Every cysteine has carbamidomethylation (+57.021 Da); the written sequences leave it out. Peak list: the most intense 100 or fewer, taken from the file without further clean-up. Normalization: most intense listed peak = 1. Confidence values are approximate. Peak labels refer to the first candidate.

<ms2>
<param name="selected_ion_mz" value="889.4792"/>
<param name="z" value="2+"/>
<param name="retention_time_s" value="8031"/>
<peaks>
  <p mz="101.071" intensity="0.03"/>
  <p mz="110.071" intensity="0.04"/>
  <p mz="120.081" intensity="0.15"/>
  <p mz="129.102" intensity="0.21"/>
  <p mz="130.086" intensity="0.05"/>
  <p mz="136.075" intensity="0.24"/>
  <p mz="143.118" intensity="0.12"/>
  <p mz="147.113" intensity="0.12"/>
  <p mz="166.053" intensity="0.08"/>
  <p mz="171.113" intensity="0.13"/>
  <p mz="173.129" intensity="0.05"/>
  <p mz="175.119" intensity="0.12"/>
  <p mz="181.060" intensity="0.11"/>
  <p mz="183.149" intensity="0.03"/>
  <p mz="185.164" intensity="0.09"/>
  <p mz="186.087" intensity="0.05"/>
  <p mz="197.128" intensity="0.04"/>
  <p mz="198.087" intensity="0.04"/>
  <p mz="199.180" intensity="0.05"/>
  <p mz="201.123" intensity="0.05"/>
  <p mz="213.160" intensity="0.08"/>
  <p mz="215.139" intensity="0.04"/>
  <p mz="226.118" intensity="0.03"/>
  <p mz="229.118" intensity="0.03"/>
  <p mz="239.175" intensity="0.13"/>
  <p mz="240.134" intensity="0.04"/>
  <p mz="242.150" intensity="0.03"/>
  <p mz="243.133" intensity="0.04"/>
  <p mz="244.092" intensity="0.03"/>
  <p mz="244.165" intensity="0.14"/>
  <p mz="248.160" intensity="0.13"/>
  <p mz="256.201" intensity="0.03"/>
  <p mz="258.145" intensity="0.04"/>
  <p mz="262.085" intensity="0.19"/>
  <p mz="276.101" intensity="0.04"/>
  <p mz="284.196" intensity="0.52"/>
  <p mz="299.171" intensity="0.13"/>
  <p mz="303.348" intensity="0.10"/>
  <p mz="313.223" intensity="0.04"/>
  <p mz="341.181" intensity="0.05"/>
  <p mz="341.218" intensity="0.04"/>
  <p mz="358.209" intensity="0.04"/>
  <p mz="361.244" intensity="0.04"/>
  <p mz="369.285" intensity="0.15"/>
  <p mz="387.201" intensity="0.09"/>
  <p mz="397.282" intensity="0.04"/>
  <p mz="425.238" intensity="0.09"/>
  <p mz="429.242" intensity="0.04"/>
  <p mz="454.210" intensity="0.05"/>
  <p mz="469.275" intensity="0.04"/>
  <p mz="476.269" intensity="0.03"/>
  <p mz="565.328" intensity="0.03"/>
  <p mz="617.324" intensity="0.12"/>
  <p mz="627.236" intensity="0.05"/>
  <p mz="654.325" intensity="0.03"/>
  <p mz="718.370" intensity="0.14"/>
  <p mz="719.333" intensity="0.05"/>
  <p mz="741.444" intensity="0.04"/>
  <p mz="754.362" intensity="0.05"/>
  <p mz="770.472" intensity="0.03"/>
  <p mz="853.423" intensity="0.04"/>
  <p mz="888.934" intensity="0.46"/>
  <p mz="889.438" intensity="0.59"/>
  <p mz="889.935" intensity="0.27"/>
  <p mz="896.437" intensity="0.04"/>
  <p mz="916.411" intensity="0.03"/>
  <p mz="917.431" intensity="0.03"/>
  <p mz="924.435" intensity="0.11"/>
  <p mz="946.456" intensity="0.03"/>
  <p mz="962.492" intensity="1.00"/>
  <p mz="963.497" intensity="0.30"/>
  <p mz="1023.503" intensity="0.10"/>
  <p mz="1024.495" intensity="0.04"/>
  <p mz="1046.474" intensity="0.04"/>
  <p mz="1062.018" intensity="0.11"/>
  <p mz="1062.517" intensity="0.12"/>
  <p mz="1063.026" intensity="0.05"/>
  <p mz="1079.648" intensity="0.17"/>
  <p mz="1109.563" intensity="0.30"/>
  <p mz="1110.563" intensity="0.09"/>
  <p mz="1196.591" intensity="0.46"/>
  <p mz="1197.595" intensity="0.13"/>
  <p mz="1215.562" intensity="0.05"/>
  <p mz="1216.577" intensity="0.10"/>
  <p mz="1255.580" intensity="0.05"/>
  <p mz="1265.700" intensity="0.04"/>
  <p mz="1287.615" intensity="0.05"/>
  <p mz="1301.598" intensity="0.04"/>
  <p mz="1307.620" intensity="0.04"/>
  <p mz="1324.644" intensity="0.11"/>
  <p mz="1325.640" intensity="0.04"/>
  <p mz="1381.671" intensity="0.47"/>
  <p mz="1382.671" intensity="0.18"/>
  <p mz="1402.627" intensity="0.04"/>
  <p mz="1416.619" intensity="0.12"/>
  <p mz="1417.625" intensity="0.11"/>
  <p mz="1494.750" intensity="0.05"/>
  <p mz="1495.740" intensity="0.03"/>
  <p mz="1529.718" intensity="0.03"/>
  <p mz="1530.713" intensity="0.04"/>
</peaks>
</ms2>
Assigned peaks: 147.11 (y1 +K); 244.17 (y2 +P); 358.21 (y3 +N); 429.24 (y4 +A); 617.32 (y6 +ST); 718.37 (y7 +T); 962.49 (y9 +PF); 1109.56 (y10 +F); 1196.59 (y11 +S); 1324.64 (y12 +Q); 1381.67 (y13 +G); 1494.75 (y14 +I); 171.11 (b2 +IG); 284.20 (b3 +I); 397.28 (b4 +I); 129.10 (y1-H2O); 130.09 (y1-NH3); 341.18 (y3-NH3); 1307.62 (y12-NH3); 654.33 (y12-NH3^2); 565.33 (b6-NH3); 143.12 (a2); 256.20 (a3); 369.29 (a4); 186.09 (int(GQ)); 299.17 (int(IGQ)); 341.22 (int(GIIG)); 101.07 (immonium Q); 120.08 (immonium F); 963.50 (y9 M+1); 1110.56 (y10 M+1); 1197.60 (y11 M+1); 1325.64 (y12 M+1); 1382.67 (y13 M+1)
Call: IGIIGQSFPFTSTANPK, 99%
Modifications: none
Formula: C82H128N20O24
Calculated mass: 1776.9410 Da
Error: +1.6 ppm
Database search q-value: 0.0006
Order not fixed by the main ion series: I1-G2, P9-F10, S12-T13

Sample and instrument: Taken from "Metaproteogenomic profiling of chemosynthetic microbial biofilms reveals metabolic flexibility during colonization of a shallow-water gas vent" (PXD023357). Conditions of this sample: organism: microbial mat metagenome (Epsilon- and Gammaproteobacteria); material: filamentous microbial biofilm; setting: shallow-water marine gas vent, about 3 m depth; extract: total protein, Laemmli buffer and urea, in-gel trypsin digest; method: label-free nanoLC-MS/MS, C18, Q Exactive HF, data-dependent acquisition. enzyme=trypsin.